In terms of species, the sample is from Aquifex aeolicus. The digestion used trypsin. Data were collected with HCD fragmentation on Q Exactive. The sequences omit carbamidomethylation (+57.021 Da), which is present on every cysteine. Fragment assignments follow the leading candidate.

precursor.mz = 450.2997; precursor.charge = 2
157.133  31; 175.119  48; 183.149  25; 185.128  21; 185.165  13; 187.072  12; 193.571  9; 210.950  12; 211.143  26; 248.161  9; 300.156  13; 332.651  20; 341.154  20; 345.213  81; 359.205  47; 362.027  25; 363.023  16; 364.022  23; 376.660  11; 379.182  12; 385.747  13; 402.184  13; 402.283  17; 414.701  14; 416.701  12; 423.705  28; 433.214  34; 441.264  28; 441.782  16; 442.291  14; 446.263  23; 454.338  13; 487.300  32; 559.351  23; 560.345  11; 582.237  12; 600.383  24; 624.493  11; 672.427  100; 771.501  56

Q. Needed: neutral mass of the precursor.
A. 898.585 Da, obtained as 2 × (m/z − 1.00728).

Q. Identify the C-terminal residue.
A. K, that is, lysine.

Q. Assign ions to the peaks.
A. 248.161 (y2+ +TK), 345.213 (y3+ +P), 446.263 (y4+ +T), 559.351 (y5+ +L), 672.427 (y6+ +I), 771.501 (y7+ +V), 454.338 (b4+), 211.143 (b2-NH3+), 441.782 (parent-NH3++), 300.156 (int(TPT))

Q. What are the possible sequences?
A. KVILTPTK
Conf.: high

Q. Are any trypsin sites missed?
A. 1, C-terminal to K1.